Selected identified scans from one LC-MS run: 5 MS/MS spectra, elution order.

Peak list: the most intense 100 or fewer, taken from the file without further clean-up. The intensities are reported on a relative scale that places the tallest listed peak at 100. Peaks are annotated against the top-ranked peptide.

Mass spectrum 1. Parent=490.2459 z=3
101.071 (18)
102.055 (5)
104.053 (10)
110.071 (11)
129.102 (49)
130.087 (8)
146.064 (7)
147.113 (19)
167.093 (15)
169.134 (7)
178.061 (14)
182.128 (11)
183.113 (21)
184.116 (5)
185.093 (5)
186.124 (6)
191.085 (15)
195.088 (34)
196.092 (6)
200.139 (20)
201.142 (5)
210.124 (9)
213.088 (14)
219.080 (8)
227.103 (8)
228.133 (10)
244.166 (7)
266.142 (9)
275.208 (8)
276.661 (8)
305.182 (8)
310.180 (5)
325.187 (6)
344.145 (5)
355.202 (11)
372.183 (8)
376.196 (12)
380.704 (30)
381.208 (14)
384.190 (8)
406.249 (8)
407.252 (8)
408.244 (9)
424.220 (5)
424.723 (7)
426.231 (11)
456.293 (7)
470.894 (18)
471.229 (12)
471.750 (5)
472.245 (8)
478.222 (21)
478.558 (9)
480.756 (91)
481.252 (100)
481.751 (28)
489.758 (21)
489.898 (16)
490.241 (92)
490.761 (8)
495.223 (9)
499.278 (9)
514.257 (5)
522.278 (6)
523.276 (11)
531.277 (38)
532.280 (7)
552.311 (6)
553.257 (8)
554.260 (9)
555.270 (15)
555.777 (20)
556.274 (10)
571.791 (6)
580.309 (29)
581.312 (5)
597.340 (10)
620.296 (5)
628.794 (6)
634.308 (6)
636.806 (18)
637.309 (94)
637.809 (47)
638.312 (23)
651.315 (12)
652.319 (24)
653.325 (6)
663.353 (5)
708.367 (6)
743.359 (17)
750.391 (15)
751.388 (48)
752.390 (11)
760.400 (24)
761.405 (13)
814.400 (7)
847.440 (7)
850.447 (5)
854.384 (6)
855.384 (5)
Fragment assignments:
305.182: y3
531.277: y5
266.142: y5 2+
743.359: y7
372.183: y7 2+
514.257: y5-NH3
854.384: y8-NH3
384.190: b4-H2O
580.309: b6-H2O
708.367: b7-H2O
102.055: a1
101.071: Q immonium
532.280: y5 iso1
581.312: b6-H2O iso1
855.384: y8-NH3 iso1
Best candidate: ESGKPVQPDPEKAS
Confidence: 90%
Elemental formula: C62H101N17O24
Theoretical neutral mass: 1467.7205 Da
Bond coverage: 3 of 13
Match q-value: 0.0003
Neutral mass: 1467.716 Da

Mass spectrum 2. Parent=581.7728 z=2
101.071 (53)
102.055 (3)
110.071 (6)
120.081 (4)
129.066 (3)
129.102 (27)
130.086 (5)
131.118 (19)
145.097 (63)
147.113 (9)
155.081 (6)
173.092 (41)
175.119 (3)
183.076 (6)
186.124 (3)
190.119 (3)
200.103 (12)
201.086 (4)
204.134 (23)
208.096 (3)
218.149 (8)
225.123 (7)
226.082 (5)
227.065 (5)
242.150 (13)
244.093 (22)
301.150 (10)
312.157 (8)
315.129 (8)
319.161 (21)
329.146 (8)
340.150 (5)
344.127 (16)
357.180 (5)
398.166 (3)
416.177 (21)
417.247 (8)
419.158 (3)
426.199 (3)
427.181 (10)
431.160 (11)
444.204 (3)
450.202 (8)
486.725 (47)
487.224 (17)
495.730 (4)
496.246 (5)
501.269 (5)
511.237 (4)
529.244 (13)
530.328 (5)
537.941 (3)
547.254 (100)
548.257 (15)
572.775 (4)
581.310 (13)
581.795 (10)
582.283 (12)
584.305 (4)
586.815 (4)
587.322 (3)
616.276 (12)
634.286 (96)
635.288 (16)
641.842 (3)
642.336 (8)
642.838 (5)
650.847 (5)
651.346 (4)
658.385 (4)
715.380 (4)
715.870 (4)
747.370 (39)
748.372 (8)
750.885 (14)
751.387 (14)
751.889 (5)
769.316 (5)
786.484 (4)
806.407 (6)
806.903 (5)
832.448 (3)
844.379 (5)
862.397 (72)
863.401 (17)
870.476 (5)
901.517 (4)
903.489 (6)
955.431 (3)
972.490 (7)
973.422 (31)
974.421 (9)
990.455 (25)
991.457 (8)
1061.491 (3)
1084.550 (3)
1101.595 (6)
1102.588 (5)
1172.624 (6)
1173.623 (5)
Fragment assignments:
147.113: y1
204.134: y2
319.161: y3
450.202: y4
547.254: y5
634.286: y6
747.370: y7
862.397: y8
990.455: y9
495.730: y9 2+
1061.491: y10
173.092: b2
301.150: b3
416.177: b4
844.379: b8
129.102: y1-H2O
130.086: y1-NH3
186.124: y2-H2O
529.244: y5-H2O
616.276: y6-H2O
973.422: y9-NH3
486.725: y9-H2O 2+
155.081: b2-H2O
398.166: b4-H2O
145.097: a2
200.103: int. AQ
244.093: int. QD
315.129: int. AQD
344.127: int. PMD
357.180: int. QDI
431.160: int. SPMD
101.071: Q immonium
487.224: y9-H2O 2+ iso1
548.257: y5 iso1
635.288: y6 iso1
748.372: y7 iso1
863.401: y8 iso1
974.421: y9-NH3 iso1
991.457: y9 iso1
Best candidate: TAQDISPMDGK
Confidence: 99%
Elemental formula: C47H79N13O19S
Theoretical neutral mass: 1161.5336 Da
Bond coverage: 10 of 10
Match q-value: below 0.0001
Neutral mass: 1161.531 Da
Probable co-eluting peptide: LQAEQAEADKQIAQAK (3+), giving y2 218.149, b2 242.150, y4 417.247, y5 530.328, y6 658.385, y7 786.484, y10 1101.595, y11 1172.624

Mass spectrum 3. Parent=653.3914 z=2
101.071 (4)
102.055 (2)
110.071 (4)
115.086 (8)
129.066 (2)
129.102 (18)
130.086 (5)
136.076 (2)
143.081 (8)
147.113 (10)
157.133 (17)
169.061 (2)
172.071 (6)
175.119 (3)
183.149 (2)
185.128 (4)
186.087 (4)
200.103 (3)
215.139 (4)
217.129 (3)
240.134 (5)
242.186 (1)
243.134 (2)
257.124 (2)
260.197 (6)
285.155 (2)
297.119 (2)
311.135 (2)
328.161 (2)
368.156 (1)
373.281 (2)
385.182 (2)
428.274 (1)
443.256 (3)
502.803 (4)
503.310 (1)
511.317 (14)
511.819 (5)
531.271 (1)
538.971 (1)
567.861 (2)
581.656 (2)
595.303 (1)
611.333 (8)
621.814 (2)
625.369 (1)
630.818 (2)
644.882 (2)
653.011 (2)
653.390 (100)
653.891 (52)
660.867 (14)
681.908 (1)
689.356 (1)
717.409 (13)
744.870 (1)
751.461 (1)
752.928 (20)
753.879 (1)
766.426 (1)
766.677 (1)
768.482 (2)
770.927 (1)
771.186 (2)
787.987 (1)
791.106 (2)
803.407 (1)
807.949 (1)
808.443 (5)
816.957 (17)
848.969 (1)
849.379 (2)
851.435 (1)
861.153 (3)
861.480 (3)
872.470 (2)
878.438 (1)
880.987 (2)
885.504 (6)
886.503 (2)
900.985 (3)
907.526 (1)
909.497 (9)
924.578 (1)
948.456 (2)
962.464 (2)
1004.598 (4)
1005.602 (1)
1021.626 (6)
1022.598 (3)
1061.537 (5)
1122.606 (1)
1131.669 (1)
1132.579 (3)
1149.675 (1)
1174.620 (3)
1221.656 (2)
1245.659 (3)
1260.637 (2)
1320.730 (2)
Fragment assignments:
175.119: y1
428.274: y3
768.482: y6
924.578: y8
1021.626: y9
511.317: y9 2+
567.861: y10 2+
172.071: b2
285.155: b3
1131.669: b11
751.461: y6-NH3
1004.598: y9-NH3
502.803: y9-NH3 2+
861.480: b9-NH3
644.882: p-NH3 2+
653.390: p 2+
101.071: Q immonium
511.819: y9 2+ iso1
653.891: p 2+ iso1
1005.602: y9-NH3 iso1
Best candidate: GNLPGVLQVPRR
Confidence: 90%
Elemental formula: C57H100N20O15
Theoretical neutral mass: 1304.7677 Da
Bond coverage: 6 of 11
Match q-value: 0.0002
Neutral mass: 1304.768 Da
Probable co-eluting peptide: AAGQQAIVSNREAGYALIK (3+), giving b2 143.081, y1 147.113, b3 200.103, y2 260.197, b4 328.161, y3 373.281, y11 1221.656, y12 1320.730

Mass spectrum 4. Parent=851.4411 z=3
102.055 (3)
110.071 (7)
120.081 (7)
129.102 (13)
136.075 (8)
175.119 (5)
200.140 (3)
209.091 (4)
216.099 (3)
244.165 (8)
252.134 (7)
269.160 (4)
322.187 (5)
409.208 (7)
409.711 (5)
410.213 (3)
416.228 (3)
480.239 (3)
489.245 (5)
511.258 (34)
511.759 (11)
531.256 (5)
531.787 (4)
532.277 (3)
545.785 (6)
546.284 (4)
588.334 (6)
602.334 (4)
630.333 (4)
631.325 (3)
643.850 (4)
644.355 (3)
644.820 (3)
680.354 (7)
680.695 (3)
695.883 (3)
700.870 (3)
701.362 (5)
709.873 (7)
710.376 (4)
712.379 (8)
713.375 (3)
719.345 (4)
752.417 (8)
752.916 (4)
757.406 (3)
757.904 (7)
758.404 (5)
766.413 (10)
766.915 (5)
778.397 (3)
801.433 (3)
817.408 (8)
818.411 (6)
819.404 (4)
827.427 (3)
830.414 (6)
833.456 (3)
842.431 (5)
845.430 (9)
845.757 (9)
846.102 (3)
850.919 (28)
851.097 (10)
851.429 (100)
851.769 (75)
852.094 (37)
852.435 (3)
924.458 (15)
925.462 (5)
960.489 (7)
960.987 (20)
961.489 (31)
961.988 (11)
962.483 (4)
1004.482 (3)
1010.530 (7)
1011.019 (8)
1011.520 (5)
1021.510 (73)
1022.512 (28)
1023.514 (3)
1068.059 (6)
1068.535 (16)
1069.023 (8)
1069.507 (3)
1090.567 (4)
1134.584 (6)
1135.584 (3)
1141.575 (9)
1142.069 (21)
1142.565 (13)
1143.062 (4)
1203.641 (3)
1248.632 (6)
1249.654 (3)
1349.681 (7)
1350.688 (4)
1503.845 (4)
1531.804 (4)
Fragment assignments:
175.119: y1
712.379: y5
924.458: y7
1021.510: y8
511.258: y8 2+
1134.584: y9
1248.632: y10
1349.681: y11
531.256: b5
830.414: b8
489.245: b9 2+
1090.567: b10
545.785: b10 2+
1203.641: b11
602.334: b11 2+
709.873: b13 2+
1531.804: b14
766.413: b14 2+
1004.482: y8-NH3
480.239: b9-H2O 2+
643.850: b12-H2O 2+
700.870: b13-H2O 2+
701.362: b13-NH3 2+
757.406: b14-H2O 2+
757.904: b14-NH3 2+
845.430: p-H2O 3+
216.099: int. TN
120.081: F immonium
136.075: Y immonium
511.759: y8 2+ iso1
546.284: b10 2+ iso1
644.355: b12-H2O 2+ iso1
710.376: b13 2+ iso1
758.404: b14-NH3 2+ iso1
766.915: b14 2+ iso1
845.757: p-H2O 3+ iso1
925.462: y7 iso1
1022.512: y8 iso1
1023.514: y8 iso2
1135.584: y9 iso1
1350.688: y11 iso1
Best candidate: TDRTGNGKFLLTNLPPDYNFIR
Confidence: 90%
Elemental formula: C115H178N32O34
Theoretical neutral mass: 2551.3183 Da
Bond coverage: 11 of 21
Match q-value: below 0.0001
Neutral mass: 2551.301 Da

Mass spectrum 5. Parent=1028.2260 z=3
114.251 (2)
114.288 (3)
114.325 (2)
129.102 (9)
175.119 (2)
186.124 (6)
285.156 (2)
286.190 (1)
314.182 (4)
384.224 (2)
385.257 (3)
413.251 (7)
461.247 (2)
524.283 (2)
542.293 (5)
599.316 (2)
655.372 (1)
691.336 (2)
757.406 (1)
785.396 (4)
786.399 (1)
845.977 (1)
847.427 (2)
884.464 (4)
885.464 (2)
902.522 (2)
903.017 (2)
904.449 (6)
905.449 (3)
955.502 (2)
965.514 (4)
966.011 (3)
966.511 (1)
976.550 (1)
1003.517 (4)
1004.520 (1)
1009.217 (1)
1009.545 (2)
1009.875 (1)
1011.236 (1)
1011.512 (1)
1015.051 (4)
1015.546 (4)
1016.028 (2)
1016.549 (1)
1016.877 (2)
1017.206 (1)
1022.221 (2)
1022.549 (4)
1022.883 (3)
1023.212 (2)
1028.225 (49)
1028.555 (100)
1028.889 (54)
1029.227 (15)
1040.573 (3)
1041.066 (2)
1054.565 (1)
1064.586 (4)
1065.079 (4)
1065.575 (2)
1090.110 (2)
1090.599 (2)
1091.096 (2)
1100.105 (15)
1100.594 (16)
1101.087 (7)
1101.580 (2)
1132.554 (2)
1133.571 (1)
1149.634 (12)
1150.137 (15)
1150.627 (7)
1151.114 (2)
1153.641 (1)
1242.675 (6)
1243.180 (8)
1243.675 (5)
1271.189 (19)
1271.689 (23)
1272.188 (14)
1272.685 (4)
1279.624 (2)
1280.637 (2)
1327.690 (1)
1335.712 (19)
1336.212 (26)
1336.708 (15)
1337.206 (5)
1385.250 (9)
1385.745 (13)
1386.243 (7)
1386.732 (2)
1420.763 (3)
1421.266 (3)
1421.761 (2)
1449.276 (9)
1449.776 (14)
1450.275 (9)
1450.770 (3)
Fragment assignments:
175.119: y1
461.247: y4
691.336: y6
847.427: y8
904.449: y9
1003.517: y10
1132.554: y11
1279.624: y12
965.514: y18 2+
1015.051: y19 2+
1064.586: y20 2+
1100.105: y21 2+
1149.634: y22 2+
1242.675: y23 2+
1271.189: y24 2+
1335.712: y25 2+
1385.250: y26 2+
1420.763: y27 2+
1449.276: y28 2+
966.511: y28 3+
1009.217: y29 3+
186.124: b2
314.182: b4
413.251: b5
542.293: b6
599.316: b7
785.396: b8
884.464: b9
955.502: b10
1054.565: b11
1153.641: b12
655.372: b13 2+
845.977: b17 2+
902.522: b18 2+
1040.573: b20 2+
1090.110: b21 2+
524.283: b6-H2O
286.190: a4
385.257: a5
1022.221: p-H2O 3+
1028.225: p 3+
285.156: int. GNI
786.399: b8 iso1
885.464: b9 iso1
903.017: b18 2+ iso1
905.449: y9 iso1
966.011: y18 2+ iso1
1004.520: y10 iso1
1009.545: y29 3+ iso1
1009.875: y29 3+ iso2
1015.546: y19 2+ iso1
1022.549: p-H2O 3+ iso1
1022.883: p-H2O 3+ iso2
1023.212: p-H2O 3+ iso3
1028.555: p 3+ iso1
1028.889: p 3+ iso2
1029.227: p 3+ iso3
1041.066: b20 2+ iso1
1065.079: y20 2+ iso1
1065.575: y20 2+ iso2
1150.137: y22 2+ iso1
1243.180: y23 2+ iso1
1243.675: y23 2+ iso2
1271.689: y24 2+ iso1
1272.188: y24 2+ iso2
1272.685: y24 2+ iso3
1280.637: y12 iso1
1336.212: y25 2+ iso1
1336.708: y25 2+ iso2
1337.206: y25 2+ iso3
1385.745: y26 2+ iso1
1386.243: y26 2+ iso2
1421.266: y27 2+ iso1
1421.761: y27 2+ iso2
1449.776: y28 2+ iso1
1450.275: y28 2+ iso2
1450.770: y28 2+ iso3
Best candidate: GKGAVEGWVAVVRPGNILFEVGGVTESQAR
Confidence: 90%
Elemental formula: C137H220N40O41
Theoretical neutral mass: 3081.6360 Da
Bond coverage: 22 of 29
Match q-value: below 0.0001
Neutral mass: 3081.656 Da

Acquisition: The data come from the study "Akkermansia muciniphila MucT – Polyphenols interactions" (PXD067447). Species sampled: Akkermansia muciniphila ATCC BAA-835. Sample details: strain: MucT (ATCC BAA-835); material: cells; medium: basal medium; treatment: vehicle control; time: 21 h. The digestion used trypsin. The instrument in this experiment was Orbitrap Exploris 480; ions were fragmented by HCD.